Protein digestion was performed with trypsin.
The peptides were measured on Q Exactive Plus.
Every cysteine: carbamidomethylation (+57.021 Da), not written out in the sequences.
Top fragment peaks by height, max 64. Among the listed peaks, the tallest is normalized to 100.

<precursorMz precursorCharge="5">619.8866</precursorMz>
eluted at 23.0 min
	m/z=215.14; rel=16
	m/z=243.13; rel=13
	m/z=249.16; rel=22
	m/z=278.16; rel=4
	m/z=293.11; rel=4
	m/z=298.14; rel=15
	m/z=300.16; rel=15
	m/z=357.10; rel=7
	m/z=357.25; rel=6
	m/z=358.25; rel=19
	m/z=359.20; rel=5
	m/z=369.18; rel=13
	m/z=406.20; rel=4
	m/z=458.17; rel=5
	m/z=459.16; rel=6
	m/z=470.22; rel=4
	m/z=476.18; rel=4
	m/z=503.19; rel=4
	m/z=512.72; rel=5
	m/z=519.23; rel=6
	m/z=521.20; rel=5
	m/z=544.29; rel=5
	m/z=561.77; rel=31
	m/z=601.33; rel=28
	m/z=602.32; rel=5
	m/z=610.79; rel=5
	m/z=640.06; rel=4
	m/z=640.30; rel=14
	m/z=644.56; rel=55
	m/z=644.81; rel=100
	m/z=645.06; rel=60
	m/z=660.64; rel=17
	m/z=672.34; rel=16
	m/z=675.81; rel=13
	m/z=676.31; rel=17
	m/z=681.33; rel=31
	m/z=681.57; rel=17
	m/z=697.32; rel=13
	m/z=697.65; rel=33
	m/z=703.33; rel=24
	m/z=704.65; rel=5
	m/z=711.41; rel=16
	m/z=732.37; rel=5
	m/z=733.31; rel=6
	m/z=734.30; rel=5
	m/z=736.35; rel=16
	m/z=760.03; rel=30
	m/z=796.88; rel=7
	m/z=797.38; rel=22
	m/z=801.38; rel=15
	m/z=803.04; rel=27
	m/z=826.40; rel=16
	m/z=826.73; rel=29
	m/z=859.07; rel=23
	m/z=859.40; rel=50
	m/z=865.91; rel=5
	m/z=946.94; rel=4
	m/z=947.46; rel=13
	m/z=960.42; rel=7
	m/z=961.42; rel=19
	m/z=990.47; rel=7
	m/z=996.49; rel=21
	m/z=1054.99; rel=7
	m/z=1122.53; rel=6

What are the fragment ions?
int(PAE) (298.14), int(EAV) (300.16), b4-NH3 (357.10), y3 (359.20), int(PAEA) (369.18), b5-H2O (503.19), b5 (521.20), y5 (544.29), y10++ (561.77), y17+++ (660.64), y6 (672.34), y12++ (675.81), y12++ isotope (676.31), y18+++ (703.33), y19+++ (736.35), y20+++ (760.03), y14++ (796.88), y7 (801.38), y21+++ (803.04), y22+++ (826.73), y23+++ (859.07), y23+++ isotope (859.40), y16++ (946.94), y17++ (990.47), y10 (1122.53)

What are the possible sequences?
GNSDFPAEAVQSYHNKPMPSHEQNASPR
Posterior probability: 99%

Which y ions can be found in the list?
y3, y5, y6, y7, y10, y12, y14, y16, y17, y18, y19, y20, y21, y22 and y23.

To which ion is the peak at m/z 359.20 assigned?
The annotation at m/z 359.20 is y3, which stands for the last 3 residues (SPR), charge 1+.

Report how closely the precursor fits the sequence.
The m/z should be 619.8863 in theory, so the error is +0.5 ppm.